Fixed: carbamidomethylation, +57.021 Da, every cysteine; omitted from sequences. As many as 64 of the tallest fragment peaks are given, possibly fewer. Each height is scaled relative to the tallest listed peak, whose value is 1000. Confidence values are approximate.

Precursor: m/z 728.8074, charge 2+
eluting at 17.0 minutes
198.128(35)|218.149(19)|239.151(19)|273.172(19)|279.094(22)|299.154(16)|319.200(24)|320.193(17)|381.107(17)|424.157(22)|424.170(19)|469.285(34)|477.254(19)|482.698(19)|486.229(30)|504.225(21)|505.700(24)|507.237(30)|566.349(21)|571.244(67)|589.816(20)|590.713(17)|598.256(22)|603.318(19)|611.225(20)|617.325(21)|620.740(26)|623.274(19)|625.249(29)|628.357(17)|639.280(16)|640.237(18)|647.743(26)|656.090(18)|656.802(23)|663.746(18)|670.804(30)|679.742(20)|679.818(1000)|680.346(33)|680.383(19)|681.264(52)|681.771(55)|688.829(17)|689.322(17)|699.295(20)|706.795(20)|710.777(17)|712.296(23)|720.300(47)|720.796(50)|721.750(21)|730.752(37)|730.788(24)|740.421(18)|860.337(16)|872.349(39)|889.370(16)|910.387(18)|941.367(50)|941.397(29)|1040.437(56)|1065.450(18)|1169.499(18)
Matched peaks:
679.818  parent-H3PO4²⁺
571.244  b10-H3PO4²⁺
1040.437  b9-H3PO4
720.796  parent-NH3²⁺ 13C
941.367  b8-H3PO4
720.300  parent-NH3²⁺
872.349  b7
319.200  y3
611.225  b10-H2O²⁺
218.149  y2
623.274  y11-H3PO4²⁺
663.746  y11-NH3²⁺
Matches:
1. LPCRDDDS[+79.9663]VTAK	90%
Modifications: phosphorylation on S8; Precursor mass error: -4.3 ppm; Intensity explained: 54%; Bond coverage: 3 of 11; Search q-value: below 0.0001; From protein: ARF GTPase-activating protein GIT2 (GIT2, Q14161); Species: Homo sapiens; Precursor neutral mass: 1455.600 Da; Stretches of unproven order: L1-D7, S8-V9, A11-K12

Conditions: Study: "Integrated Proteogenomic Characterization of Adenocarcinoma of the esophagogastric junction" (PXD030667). The analysed material came from Homo sapiens. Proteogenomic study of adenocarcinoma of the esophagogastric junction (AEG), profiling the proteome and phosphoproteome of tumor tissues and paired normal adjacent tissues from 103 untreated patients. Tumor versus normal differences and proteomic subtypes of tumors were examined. Proteins were subjected to digestion with trypsin. The mass spectrometer used for acquisition was autoflex.